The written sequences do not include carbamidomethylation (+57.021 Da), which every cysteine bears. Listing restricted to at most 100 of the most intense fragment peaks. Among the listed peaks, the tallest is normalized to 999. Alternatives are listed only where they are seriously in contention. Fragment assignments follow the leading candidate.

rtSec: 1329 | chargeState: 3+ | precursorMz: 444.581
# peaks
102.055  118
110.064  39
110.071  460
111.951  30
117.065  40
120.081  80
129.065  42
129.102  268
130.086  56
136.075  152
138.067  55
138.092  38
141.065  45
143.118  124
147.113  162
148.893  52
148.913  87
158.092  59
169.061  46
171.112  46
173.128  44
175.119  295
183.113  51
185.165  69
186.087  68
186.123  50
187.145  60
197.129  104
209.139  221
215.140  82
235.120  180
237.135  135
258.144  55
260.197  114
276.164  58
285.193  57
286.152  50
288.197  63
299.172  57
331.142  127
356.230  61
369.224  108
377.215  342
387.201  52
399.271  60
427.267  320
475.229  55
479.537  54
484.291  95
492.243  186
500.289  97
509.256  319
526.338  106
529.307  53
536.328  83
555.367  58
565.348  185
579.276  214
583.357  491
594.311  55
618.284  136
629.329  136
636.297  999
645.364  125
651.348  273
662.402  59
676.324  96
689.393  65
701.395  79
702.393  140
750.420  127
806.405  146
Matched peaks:
175.119	y1
276.164	y2
377.215	y3
492.243	y4
579.276	y5
636.297	y6
806.405	y8
186.123	b2
285.193	b3
356.230	b4
427.267	b5
526.338	b6
583.357	b7
158.092	y1-NH3
618.284	y6-H2O
565.348	b7-H2O
399.271	a5
555.367	a7
258.144	internal LGS
299.172	internal GVAA
First choice: KGVAAVGLGSDTTR (secure)
Modified residues: none
Elemental formula: C55H98N18O20
Calculated monoisotopic mass: 1330.7205 Da
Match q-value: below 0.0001
Species: Toxoplasma gondii
Precursor neutral mass: 1330.721 Da
Residues the ladder does not order: K1-G2

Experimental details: The sample was obtained from Toxoplasma gondii ME49. The peptides result from digestion with trypsin. Measured on Orbitrap Eclipse.